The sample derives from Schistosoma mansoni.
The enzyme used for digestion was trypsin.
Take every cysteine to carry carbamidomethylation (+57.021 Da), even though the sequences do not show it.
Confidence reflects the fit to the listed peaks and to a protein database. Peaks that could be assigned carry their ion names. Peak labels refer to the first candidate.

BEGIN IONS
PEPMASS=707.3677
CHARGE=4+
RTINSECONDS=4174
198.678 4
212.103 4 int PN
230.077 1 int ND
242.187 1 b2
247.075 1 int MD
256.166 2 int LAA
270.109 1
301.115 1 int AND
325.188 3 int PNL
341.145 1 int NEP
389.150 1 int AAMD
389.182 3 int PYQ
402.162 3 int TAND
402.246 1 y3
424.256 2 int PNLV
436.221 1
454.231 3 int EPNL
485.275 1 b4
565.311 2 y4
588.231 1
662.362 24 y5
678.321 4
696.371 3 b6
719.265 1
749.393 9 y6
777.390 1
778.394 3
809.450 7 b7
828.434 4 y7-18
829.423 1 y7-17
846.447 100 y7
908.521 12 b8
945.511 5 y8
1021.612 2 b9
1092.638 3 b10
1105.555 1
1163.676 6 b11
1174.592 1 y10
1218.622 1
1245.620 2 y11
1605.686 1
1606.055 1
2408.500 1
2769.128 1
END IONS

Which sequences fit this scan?
LKNEPNLVLAAMDATANDVPSPYQVR - near certain, 99%

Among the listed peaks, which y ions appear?
y3, y4, y5, y6, y7, y8, y10 and y11.

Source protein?
Protein disulfide-isomerase (G4VFC2), residues 405 to 430.

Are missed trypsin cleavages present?
1 altogether: after K2.

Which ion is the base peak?
Ion y7 is the peak at m/z 846.447: the last 7 residues (PSPYQVR), charge 1+.